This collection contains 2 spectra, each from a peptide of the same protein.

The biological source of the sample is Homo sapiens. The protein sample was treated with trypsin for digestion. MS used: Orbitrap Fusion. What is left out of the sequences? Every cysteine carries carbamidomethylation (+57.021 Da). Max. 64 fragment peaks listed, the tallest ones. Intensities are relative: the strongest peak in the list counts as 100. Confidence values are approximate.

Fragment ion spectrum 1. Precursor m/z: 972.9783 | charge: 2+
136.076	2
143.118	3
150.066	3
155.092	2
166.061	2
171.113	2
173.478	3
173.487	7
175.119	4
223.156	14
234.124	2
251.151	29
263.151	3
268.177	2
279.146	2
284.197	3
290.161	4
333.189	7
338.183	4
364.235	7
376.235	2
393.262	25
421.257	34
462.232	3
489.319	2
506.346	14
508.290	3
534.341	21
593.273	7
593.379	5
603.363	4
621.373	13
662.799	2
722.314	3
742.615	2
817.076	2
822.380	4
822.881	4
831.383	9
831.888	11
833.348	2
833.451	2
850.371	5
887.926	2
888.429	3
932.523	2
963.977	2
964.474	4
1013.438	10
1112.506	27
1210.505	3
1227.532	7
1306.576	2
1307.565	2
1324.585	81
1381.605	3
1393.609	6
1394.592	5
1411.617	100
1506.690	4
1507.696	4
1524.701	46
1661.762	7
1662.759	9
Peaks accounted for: y(1) +R 175.119, y(3) +AS 333.189, y(4) +E 462.232, y(5) +M 593.273, y(6) +E 722.314, y(7) +Q 850.371, y(8) +Y 1013.438, y(9) +V 1112.506, y(10) +D 1227.532, y(11) +P 1324.585, y(11) 2+ 662.799, y(12) +S 1411.617, y(13) +L 1524.701, y(14) +H 1661.762, y(14) 2+ 831.383, y(15) 2+ +L 887.926, b(2) +GI 171.113, b(3) +L 284.197, b(4) +H 421.257, b(5) +L 534.341, b(6) +S 621.373, b(8) +PD 833.451, b(9) +V 932.523, y(7)-NH3 833.348, y(10)-NH3 1210.505, y(11)-H2O 1306.576, y(11)-NH3 1307.565, y(12)-H2O 1393.609, y(12)-NH3 1394.592, y(13)-H2O 1506.690, y(14)-H2O 2+ 822.380, b(6)-H2O 603.363, a(2) 143.118, a(4) 393.262, a(5) 506.346, a(6) 593.379, prec-H2O 2+ 963.977, prec-NH3 2+ 964.474, int. LH-CO 223.156, int. LH 251.151, int. HLS 338.183, int. ILH 364.235, immonium Y 136.076, y(14)-H2O 2+ M+1 822.881, y(14) 2+ M+1 831.888, y(15) 2+ M+1 888.429, y(13)-H2O M+1 1507.696, y(14) M+1 1662.759
Suggested sequence: GILHLSPDVYQEMEASR [0.99]

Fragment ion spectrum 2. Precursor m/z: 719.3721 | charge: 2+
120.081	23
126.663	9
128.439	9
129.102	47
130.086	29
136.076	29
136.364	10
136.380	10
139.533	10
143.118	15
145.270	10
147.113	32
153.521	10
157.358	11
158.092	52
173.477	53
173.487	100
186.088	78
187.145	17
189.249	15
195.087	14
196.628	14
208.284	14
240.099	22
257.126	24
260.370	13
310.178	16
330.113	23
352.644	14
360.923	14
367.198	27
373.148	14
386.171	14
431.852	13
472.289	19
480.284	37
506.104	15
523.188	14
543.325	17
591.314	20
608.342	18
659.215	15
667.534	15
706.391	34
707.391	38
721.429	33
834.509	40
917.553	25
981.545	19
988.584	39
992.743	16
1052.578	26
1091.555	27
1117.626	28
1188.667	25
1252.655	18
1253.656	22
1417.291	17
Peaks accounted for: y(1) +K 147.113, y(2) +Y 310.178, y(3) +G 367.198, y(4) +L 480.284, y(5) +Q 608.342, y(6) +L 721.429, y(7) +L 834.509, y(8) +M(ox) 981.545, y(9) +A 1052.578, y(10) 2+ +E 591.314, y(11) +A 1252.655, b(2) +NA 186.088, b(3) +A 257.126, b(4) +E 386.171, y(1)-H2O 129.102, y(1)-NH3 130.086, y(8)-CH4SO 917.553, y(9)-CH4SO 988.584, y(10)-CH4SO 1117.626, y(11)-CH4SO 1188.667, b(3)-NH3 240.099, a(2) 158.092, immonium Y 136.076, y(11) M+1 1253.656
Suggested sequence: NAAEAM(ox)LLQLGYK [0.99]

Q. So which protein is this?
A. Double-stranded RNA-binding protein Staufen homolog 2 (STAU2, Q9NUL3).

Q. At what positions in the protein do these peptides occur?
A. NAAEAMLLQLGYK (364-376), GILHLSPDVYQEMEASR (411-427).

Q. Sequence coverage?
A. 30 of the 570 residues, or 5%.